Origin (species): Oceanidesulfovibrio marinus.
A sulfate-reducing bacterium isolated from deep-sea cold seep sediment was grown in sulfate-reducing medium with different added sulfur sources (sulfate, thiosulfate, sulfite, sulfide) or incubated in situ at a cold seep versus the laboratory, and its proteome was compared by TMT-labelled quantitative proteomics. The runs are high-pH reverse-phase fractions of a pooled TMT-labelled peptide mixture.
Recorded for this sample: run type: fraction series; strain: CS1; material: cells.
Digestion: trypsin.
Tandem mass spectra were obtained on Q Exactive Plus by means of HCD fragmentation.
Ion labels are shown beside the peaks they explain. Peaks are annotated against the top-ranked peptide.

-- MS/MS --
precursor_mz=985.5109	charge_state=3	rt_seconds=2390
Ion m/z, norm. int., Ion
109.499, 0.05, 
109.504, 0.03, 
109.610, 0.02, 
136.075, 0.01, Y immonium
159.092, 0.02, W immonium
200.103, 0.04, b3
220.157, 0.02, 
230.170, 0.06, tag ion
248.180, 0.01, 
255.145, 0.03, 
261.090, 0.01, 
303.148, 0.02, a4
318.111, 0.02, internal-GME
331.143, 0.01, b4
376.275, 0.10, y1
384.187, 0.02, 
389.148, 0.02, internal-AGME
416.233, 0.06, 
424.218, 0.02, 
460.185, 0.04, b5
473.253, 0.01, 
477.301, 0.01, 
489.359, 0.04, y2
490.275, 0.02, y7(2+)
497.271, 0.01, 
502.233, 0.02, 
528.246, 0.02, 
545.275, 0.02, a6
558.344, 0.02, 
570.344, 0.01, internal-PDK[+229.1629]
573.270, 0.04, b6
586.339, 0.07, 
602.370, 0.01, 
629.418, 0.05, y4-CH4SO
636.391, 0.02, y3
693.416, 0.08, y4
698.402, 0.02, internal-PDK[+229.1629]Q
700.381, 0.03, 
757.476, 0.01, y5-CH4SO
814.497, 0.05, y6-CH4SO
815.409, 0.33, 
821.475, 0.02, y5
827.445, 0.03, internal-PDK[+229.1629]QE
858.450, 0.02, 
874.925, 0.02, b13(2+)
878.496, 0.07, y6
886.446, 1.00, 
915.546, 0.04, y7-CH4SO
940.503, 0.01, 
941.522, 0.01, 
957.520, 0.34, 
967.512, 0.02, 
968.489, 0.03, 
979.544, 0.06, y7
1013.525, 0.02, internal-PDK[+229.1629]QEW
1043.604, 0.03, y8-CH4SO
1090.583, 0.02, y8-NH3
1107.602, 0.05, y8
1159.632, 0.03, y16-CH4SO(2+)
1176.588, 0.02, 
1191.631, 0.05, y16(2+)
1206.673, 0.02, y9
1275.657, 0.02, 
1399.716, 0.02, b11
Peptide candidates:
- AAGMELPDK[+229.1629]QEWYVQTGQGM[+15.9949]LK[+229.1629] (prob. 0.99)
Molecular formula: C125[13C]8H210N30[15N]2O39S2; Calculated mass: 2953.5083 Da; Error: +0.9 ppm; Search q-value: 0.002; From protein: Tungsten ABC transporter substrate-binding protein (DQK91_04890, A0A6P1ZKL6); Residues: 157-178; Precursor neutral mass: 2953.511 Da; Order not shown by the fragments: A1-G3, P7-E11, W12-Y13